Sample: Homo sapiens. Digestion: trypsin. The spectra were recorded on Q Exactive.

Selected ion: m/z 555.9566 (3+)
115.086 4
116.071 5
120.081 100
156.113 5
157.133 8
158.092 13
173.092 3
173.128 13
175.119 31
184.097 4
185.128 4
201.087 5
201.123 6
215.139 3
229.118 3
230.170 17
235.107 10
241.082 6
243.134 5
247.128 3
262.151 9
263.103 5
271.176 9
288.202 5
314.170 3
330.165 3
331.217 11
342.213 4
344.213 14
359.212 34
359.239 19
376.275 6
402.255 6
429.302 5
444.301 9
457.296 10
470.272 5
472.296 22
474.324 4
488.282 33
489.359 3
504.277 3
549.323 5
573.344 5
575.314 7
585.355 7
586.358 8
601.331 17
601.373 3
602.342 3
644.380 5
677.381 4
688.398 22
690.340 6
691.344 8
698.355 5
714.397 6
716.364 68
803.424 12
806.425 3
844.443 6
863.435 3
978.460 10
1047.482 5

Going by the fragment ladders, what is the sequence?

For precursor m/z 555.9566 and charge 3+: neutral mass 1664.848 Da.

y fragments, read from the C-terminus, starting with one water and one proton (19.018):
y1 175.119: +156.101 = R
y2 288.202: +113.083 = L/I
y3 359.239: +71.037 = A
y4 488.282: +129.043 = E
y6 688.398: +200.116 = a gap that fits L/I + S, or T + V (order open)
y7 803.424: +115.026 = D
Intact peptide (MH+) less the final y ion: 862.43 = residues not identified by this step

b-ion ladder, read starting at the N-terminus, from a single proton (1.007):
b1 359.212: +358.205 = E with the terminal +229.16
b2 472.296: +113.084 = L/I
b4 716.364: +244.068 = a gap that fits D + E (order open)
b5 863.435: +147.071 = F
b6 978.460: +115.025 = D

So far the sequence reads (tmt)-EL[244.068 Da]FD[200.116 Da]EALR, with masses in place of the unread parts. Each L may be isoleucine.

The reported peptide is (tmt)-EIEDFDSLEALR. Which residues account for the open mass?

ED weighs 244.070, for the gap of 244.068.
SL weighs 200.116, for the gap of 200.116.
Whole peptide: calculated 1664.846 Da, measured 1664.848.

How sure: 0.99
Peak assignments:
imm(F)	120.081
int AL-CO	157.133
y1-NH3	158.092
int EA-CO	173.092
int SL-CO	173.128
y1	175.119
int AL	185.128
int EA	201.087
int SL	201.123
int IE-CO	215.139
intact tag	230.170
int DF-CO	235.107
int IE	243.134
int DF	263.103
y2-NH3	271.176
y2	288.202
int LEA	314.170
int SLE	330.165
a1	331.217
y3-NH3	342.213
b1	359.212
y3	359.239
a2	444.301
y4-H2O	470.272
b2	472.296
y4	488.282
a3	573.344
y6	688.398
b4-H2O	698.355
b4	716.364
y7	803.424
b5	863.435
b6	978.460
b7-H2O	1047.482